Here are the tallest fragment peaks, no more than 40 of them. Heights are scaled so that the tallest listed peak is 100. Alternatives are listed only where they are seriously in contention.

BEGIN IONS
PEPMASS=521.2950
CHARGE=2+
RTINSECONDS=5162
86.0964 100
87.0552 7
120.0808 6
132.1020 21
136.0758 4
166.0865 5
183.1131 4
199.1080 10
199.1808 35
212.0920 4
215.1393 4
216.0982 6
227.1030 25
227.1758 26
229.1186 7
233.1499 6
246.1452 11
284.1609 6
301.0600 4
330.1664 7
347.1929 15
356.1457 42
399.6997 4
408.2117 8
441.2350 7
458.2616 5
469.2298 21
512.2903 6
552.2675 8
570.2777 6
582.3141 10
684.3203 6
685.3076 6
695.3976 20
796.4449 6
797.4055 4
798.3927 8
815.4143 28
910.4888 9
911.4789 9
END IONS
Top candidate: ILPEEITNL
Match confidence: confident
Alternatives: none in contention
Theoretical neutral mass: 1040.5754 Da
Matched intensity: 86%
From protein: Leucine-rich repeat-containing protein 40 (LRRC40, Q9H9A6)
Protein positions: 142-150
Taxon: Homo sapiens
Precursor neutral mass: 1040.575 Da
Order not fixed by the main ion series: P3-E5
Annotated peaks: y1 132.1020; y2 246.1452; y3 347.1929; y7 815.4143; b2 227.1758; b5 582.3141; b6 695.3976; b7 796.4449; b8 910.4888; y2-NH3 229.1186; y3-NH3 330.1664; y7-H2O 797.4055; y7-NH3 798.3927; y8-NH3 911.4789; a2 199.1808; precursor-H2O^2+ 512.2903; internal PE-CO 199.1080; internal IT 215.1393; internal TN 216.0982; internal PE 227.1030; internal PEE 356.1457; internal LPEE 469.2298; internal PEEIT 570.2777; internal PEEITN 684.3203; L/I immonium 86.0964; N immonium 87.0552

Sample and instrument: Material from Homo sapiens was analysed. Experimental condition: run type: fraction series; strain: SK-N-MC expressing HLA-A*02:01; material: cells; health: Ewing sarcoma; treatment: interferon gamma; dose: 100 IU/mL; time: 24 h; extract: HLA class I peptides (bb7.2 immunoprecipitation); fraction: 4. A protease was not used on the sample before the peptides were measured. Instrument: Orbitrap Fusion; fragmentation: HCD.